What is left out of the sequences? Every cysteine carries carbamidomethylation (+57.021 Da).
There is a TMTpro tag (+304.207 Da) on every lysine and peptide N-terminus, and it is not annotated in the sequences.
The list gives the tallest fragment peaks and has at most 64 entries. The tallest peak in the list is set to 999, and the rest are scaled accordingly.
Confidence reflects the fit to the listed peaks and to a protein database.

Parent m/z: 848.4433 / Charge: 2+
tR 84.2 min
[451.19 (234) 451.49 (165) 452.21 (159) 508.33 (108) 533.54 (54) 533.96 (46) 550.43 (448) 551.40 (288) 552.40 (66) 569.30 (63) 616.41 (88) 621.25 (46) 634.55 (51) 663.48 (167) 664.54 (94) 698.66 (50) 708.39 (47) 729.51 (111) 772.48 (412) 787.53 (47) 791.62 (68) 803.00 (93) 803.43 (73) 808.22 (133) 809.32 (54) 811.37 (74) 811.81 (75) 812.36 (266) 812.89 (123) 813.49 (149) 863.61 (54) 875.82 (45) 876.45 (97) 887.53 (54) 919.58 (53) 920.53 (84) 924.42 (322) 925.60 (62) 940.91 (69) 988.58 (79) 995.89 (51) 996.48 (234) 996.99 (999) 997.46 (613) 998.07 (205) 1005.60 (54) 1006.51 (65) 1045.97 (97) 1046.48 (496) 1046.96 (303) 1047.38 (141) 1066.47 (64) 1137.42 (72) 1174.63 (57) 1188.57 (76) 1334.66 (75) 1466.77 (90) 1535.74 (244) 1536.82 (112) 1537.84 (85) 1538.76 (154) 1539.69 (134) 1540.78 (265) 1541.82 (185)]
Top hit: GCWTDAAALLASR
Chance of being right: 0.90
Modified residues: only the fixed ones
Monoisotopic mass: 1694.8735 Da
Matched intensity: 13%
Backbone bonds with an ion: 7 of 12
Organism: Streptomyces formicae
Observed mass: 1694.872 Da
Explained peaks:
772.48: y8
924.42: b5
988.58: y10
1334.66: y12
1137.42: b8
1066.47: b7
925.60: b5 isotope
1174.63: y11
887.53: y9
708.39: b3

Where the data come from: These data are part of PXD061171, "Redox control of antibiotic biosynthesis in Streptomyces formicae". The origin of the sample is Streptomyces formicae. Recorded for this sample: material: whole-cell biomass; medium: SFM agar; time: 5 days growth. Proteins were cut into peptides with trypsin. For these measurements the instrument was Orbitrap Eclipse and fragmentation was done by CID. Fragments were measured at unit resolution, so match them within 0.5 m/z.